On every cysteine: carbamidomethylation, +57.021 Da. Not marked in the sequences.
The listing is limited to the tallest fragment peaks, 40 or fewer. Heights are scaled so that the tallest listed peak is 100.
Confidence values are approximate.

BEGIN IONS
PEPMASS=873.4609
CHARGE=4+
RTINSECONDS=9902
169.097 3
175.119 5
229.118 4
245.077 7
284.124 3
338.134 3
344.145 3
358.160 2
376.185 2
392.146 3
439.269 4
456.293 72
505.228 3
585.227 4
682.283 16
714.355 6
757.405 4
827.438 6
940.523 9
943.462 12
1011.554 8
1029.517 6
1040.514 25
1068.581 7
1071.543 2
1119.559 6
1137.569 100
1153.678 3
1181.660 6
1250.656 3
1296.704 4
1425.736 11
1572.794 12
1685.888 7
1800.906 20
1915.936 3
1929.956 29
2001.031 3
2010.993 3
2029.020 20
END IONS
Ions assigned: y1 = 175.119, y4 = 456.293, y6 = 757.405, y8 = 943.462, y9 = 1040.514, y10 = 1137.569, y11 = 1250.656, b6 = 714.355, b7 = 827.438, b8 = 940.523, b9 = 1011.554, b10 = 1068.581, b11 = 1181.660, b12 = 1296.704, b13 = 1425.736, b14 = 1572.794, b15 = 1685.888, b16 = 1800.906, b17 = 1929.956, b18 = 2029.020, b19 2+ = 1071.543, y4-NH3 = 439.269, y10-H2O = 1119.559, b18-H2O = 2010.993, a18 = 2001.031, PA internal = 169.097, DL internal = 229.118, DE internal = 245.077, PGE internal = 284.124, DEV internal = 344.145, IDE internal = 358.160, FLD internal = 376.185, DEF internal = 392.146, IDEF internal = 505.228, PGEWD internal = 585.227, PPGEWD internal = 682.283
Best hit: AKDRQDLLAGIDEFLDEVIVLPPGEWDPAIR
Confidence: likely
Other possibilities: AKDRQDLIAGIDEFLDEVIVLPPGEWDPAIR, long shot

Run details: Tissue lysis, acetone precipitation, reduction and alkylation, trypsin digestion, ZipTip C18 cleanup; nano-LC on a 50 cm PepMap C18 column with a Q Exactive, data-dependent top-10 HCD, label-free quantification. Sample conditions: organism: Carassius carassius. The protease used was trypsin. Instrument for these spectra: Q Exactive.